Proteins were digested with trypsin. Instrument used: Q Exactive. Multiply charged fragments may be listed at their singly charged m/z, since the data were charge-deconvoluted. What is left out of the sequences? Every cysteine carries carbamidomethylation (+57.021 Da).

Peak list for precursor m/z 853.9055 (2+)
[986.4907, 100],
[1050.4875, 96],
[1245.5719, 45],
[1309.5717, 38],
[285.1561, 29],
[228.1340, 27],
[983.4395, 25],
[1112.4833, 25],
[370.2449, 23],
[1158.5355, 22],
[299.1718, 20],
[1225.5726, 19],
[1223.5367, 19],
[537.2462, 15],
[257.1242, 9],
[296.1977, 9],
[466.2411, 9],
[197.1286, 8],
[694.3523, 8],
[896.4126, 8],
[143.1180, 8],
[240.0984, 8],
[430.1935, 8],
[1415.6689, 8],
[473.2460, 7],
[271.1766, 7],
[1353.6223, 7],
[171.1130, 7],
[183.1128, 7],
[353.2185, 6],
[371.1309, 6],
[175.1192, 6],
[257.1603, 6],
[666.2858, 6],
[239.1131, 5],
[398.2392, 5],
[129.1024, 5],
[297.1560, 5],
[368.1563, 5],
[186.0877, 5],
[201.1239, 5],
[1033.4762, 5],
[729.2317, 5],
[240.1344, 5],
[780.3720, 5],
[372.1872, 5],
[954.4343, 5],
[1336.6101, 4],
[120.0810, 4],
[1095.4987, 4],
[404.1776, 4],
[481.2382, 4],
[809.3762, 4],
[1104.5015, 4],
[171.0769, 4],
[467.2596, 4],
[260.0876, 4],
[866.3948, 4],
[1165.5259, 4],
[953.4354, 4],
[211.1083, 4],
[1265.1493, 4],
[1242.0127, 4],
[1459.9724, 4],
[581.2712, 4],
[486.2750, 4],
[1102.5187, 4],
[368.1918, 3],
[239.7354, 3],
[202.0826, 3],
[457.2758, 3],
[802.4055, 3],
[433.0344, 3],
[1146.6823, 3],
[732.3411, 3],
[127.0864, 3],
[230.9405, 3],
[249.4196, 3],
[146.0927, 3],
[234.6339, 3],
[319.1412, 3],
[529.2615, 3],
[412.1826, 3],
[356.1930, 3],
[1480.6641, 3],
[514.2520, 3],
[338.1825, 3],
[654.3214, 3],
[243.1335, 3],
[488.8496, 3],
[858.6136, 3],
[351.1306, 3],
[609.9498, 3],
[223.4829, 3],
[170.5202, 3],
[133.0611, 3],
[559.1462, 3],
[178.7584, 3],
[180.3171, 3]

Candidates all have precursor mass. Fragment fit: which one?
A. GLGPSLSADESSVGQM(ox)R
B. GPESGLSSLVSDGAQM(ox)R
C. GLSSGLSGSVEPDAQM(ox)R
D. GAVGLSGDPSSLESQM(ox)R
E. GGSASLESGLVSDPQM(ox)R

D, sequence GAVGLSGDPSSLESQM(ox)R. Count of matched b and y ions: 4 for A, 1 for B, 2 for C, 11 for D and 3 for E.

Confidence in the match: 99%
Ions assigned: 175.1192 y(1) | 228.1340 b(3) | 257.1603 a(4) | 260.0876 SGD internal | 285.1561 b(4) | 370.2449 a(5) | 398.2392 b(5) | 467.2596 b(6)-H2O | 473.2460 y(4)-CH4SO | 514.2520 PSSLE internal | 537.2462 y(4) | 666.2858 y(5) | 802.4055 y(7)-CH4SO | 866.3948 y(7) | 953.4354 y(8) | 986.4907 y(9)-CH4SO | 1050.4875 y(9) | 1158.5355 y(11)-CH4SO | 1165.5259 y(10) | 1245.5719 y(12)-CH4SO | 1309.5717 y(12) | 1415.6689 y(14)-CH4SO